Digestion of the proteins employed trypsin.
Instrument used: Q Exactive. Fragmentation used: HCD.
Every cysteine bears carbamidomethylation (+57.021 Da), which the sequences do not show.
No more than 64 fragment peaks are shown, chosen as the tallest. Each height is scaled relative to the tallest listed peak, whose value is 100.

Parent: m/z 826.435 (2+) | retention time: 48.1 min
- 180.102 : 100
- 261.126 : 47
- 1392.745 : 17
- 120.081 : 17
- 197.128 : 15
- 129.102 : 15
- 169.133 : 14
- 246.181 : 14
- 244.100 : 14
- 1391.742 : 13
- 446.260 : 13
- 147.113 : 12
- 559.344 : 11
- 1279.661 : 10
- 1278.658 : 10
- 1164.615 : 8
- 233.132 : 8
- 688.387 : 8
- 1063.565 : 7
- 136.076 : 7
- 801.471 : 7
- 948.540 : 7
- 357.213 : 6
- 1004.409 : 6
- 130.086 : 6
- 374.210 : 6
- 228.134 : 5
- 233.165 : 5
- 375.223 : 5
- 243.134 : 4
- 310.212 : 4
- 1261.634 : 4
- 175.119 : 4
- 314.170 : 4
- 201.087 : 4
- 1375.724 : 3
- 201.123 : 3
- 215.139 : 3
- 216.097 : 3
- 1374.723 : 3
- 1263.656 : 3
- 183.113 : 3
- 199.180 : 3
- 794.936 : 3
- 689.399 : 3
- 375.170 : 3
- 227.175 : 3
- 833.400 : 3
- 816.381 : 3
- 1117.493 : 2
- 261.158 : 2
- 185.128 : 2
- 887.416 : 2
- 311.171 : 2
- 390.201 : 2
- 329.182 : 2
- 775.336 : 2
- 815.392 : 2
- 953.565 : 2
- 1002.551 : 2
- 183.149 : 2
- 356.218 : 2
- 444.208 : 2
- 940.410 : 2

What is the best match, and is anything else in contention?
LM(+15.99)LNTDFLELAEVK, 99%

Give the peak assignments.
120.081 = immonium F, 129.102 = y1-H2O, 130.086 = y1-NH3, 147.113 = y1, 185.128 = int LA, 197.128 = b2-CH4SO, 201.087 = int AE, 215.139 = int LE-CO, 216.097 = int NT, 228.134 = int LN, 233.132 = a2, 233.165 = int FL-CO, 243.134 = int LE, 246.181 = y2, 261.126 = b2, 261.158 = int FL, 310.212 = b3-CH4SO, 311.171 = int LNT-H2O, 314.170 = int ELA, 329.182 = int LNT, 356.218 = int LEL, 357.213 = y3-H2O, 374.210 = b3, 375.170 = int M(+15.99)LN, 375.223 = y3, 390.201 = int FLE, 444.208 = int LNTD, 446.260 = y4, 559.344 = y5, 688.387 = y6, 801.471 = y7, 948.540 = y8, 1063.565 = y9, 1164.615 = y10, 1261.634 = y11-NH3, 1278.658 = y11, 1279.661 = y11 M+1, 1374.723 = y12-NH3, 1375.724 = y12-NH3 M+1, 1391.742 = y12, 1392.745 = y12 M+1

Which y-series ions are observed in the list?
y1, y2, y3, y4, y5, y6, y7, y8, y9, y10, y11 and y12.

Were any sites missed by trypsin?
Count: 0.